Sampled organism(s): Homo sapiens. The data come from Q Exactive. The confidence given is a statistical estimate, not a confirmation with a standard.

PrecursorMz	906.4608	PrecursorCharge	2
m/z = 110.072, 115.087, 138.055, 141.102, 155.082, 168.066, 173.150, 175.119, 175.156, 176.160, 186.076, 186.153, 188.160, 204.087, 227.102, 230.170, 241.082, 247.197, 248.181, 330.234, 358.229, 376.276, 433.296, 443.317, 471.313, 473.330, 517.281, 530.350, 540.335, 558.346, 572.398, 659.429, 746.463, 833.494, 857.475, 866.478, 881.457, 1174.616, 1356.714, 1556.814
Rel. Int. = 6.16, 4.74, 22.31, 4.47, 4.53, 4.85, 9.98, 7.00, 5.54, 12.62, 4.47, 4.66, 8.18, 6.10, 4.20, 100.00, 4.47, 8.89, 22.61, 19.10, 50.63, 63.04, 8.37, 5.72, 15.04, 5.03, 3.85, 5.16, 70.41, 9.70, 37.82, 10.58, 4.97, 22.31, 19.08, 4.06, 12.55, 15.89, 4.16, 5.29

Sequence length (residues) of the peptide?
12 residues long.

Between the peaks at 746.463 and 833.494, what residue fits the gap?
The step is 87.031; serine (S) has residue mass 87.032 and matches it.

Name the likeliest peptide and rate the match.
(tmt)-QLS(ph)PEDSSSPVK(tmt), probability 0.99

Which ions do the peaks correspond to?
* 376.28 = y1
* 572.40 = y3
* 659.43 = y4
* 746.46 = y5
* 833.49 = y6
* 1174.62 = y9
* 358.23 = b1
* 471.31 = b2
* 1356.71 = y11-H3PO4
* 540.34 = b3-H3PO4
* 881.46 = b6-H3PO4
* 330.23 = a1
* 443.32 = a2
* 857.48 = precursor-H3PO4^2
* 227.10 = int(PE)
* 230.17 = cleaved tag

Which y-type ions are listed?
y1, y3, y4, y5, y6 and y9.